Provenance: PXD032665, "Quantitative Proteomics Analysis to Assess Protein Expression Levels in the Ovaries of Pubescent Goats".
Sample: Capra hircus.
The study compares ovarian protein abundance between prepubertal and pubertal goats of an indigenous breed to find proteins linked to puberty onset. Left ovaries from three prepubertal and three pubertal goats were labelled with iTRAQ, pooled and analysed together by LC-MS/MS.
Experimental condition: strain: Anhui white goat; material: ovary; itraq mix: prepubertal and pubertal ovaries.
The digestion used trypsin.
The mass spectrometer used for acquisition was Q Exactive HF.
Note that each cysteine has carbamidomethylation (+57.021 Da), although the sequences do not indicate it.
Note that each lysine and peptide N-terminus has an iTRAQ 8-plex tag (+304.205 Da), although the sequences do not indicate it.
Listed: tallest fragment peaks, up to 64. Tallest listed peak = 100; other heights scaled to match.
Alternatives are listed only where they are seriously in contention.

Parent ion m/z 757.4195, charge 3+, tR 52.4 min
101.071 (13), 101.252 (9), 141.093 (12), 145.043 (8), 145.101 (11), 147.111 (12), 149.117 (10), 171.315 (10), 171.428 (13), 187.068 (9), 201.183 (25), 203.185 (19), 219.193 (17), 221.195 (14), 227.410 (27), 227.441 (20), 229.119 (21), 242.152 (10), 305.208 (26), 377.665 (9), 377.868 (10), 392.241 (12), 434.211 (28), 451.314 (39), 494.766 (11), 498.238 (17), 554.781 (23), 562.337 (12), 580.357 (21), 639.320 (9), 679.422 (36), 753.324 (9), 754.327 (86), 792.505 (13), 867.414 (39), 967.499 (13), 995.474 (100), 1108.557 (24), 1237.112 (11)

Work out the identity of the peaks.
451.314 -> y(1) | 580.357 -> y(2) | 679.422 -> y(3) | 792.505 -> y(4) | 392.241 -> b(1) | 754.327 -> b(4) | 867.414 -> b(5) | 995.474 -> b(6) | 1108.557 -> b(7) | 187.068 -> DA internal | 101.071 -> imm. Q | 305.208 -> cleaved tag

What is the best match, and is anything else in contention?
SSCDLQILDAAIVEK (confident, 99%)

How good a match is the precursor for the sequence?
Error -3.6 ppm vs. calculated m/z 757.4222.

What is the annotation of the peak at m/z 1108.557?
The peak at m/z 1108.557 is the ion b(7), which here means the first 7 residues (SSCDLQI), charge 1+.